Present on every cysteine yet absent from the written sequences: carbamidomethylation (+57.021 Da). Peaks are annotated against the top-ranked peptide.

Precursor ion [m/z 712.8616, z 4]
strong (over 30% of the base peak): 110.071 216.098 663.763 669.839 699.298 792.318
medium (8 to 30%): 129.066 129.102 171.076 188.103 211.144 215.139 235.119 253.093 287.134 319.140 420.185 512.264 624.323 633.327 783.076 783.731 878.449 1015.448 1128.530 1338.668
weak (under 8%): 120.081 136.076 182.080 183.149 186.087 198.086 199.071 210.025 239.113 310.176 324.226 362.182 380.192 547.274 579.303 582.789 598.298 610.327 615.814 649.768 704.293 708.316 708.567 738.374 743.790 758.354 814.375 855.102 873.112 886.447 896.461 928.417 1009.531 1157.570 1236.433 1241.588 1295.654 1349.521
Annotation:
m/z 136.076: immonium Y
m/z 182.080: y1
m/z 188.103: a2
m/z 198.086: b2-H2O
m/z 199.071: b2-NH3
m/z 216.098: b2
m/z 287.134: b3
m/z 310.176: y2
m/z 324.226: int LPL
m/z 547.274: b10-H2O++
m/z 598.298: y4
m/z 610.327: int PDRLQ
m/z 669.839: y11++
m/z 783.076: y20+++
m/z 814.375: y6
m/z 878.449: y23+++
m/z 928.417: y7
m/z 1015.448: y8
m/z 1128.530: y9
m/z 1338.668: y11
Top hit: TNANTPDRLQQASLPLLSNTN[Deamidated]CKKY
Certainty: medium
Alternatives: TNANTPDRLQQASLPLLSN[Deamidated]TNCKKY [very low]
Too few site-determining ions to place the modification firmly.
Organism: Bos taurus
Neutral mass: 2847.417 Da

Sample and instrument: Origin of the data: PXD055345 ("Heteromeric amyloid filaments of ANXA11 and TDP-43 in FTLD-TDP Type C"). The biological material was derived from Homo sapiens. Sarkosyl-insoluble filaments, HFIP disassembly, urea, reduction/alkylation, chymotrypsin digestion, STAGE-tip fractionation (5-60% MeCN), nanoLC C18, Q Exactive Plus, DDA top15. Recorded for this sample: material: prefrontal cortex, sarkosyl-insoluble filament extract; clinical group: FTLD-TDP type C; extract: sarkosyl-insoluble, chymotrypsin digest; fraction: 1. The protein sample was treated with chymotrypsin for digestion. Instrument: Q Exactive Plus (fragmentation by HCD).